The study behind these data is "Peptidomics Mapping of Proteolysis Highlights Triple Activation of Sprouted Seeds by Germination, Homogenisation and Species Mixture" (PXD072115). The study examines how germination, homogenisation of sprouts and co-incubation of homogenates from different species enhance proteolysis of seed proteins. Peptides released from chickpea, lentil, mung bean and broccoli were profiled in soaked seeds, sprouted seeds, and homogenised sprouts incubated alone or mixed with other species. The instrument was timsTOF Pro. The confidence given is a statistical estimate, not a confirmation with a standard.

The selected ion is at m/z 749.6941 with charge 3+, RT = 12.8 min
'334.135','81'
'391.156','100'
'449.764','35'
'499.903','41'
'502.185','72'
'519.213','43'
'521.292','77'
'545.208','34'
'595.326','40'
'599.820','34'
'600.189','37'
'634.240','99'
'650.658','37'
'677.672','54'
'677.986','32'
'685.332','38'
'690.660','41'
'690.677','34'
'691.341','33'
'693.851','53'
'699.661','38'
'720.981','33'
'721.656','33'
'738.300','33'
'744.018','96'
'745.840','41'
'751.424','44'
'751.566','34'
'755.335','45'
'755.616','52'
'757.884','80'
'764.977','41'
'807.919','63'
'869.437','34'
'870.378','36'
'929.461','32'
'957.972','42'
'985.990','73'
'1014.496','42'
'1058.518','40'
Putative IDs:
* VKKPIENMTSSGNQVDQGGGSN, high, 90%
PTMs: none; Monoisotopic mass: 2246.0597 Da; Precursor error: +0.3 ppm; Backbone bonds with an ion: 9 of 21; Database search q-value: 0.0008; Residues whose order the peaks leave open: V1-T9, S10-N13, S21-N22
Matched peaks:
y4+	334.135
y5+	391.156
y6+	519.213
y7+	634.240
b9++	521.292
b13++	693.851
b14++	757.884
b19++	985.990
b20++	1014.496
y6-NH3+	502.185
b13-NH3++	685.332
parent-NH3+++	744.018